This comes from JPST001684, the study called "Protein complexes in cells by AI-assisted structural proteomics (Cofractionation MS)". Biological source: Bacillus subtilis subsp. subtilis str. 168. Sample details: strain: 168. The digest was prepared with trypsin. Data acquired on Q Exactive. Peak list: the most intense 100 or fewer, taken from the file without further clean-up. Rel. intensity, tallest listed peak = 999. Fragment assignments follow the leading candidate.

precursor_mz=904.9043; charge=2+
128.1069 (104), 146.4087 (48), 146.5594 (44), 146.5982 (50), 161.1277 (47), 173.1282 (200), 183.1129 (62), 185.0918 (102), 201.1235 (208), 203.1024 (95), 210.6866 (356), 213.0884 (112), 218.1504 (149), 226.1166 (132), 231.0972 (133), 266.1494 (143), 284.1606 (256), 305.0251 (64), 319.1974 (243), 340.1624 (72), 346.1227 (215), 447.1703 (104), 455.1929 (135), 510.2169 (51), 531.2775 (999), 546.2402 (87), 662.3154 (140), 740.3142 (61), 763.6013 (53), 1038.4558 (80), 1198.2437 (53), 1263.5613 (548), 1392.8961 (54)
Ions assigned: -
What it could be: no peptide assigned
Measured neutral mass: 1807.794 Da